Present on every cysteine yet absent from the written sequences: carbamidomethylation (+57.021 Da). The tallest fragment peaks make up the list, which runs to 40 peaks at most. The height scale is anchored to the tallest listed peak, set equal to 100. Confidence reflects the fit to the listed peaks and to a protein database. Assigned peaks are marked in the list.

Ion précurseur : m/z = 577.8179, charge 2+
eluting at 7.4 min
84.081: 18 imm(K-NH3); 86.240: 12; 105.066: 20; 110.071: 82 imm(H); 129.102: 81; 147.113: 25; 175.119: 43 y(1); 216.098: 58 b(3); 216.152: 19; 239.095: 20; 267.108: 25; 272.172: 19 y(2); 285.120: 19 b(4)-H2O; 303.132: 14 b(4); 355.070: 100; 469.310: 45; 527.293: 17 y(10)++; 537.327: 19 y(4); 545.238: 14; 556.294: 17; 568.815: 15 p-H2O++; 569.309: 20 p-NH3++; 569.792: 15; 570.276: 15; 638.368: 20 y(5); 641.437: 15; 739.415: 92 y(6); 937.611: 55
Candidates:
#1 TGGSITTHKPR - 99%
PTMs: none; Chemical formula: C48H83N17O16; Calculated monoisotopic mass: 1153.6204 Da; Precursor error: +0.8 ppm; Cleavages seen: 8 of 10; Protein match: Coronin (100122439, A0A7M7J065); Protein positions: 431-441; Organism: Nasonia vitripennis; Order not fixed by the main ion series: H8-K9

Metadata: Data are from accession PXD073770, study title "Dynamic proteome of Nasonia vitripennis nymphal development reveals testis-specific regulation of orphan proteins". The sample material stems from Nasonia vitripennis. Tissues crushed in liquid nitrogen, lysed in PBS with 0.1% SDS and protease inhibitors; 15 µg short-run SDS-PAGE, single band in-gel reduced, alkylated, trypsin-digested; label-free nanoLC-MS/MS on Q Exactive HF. Enzyme used for proteolysis: trypsin. Spectra were acquired on Q Exactive HF.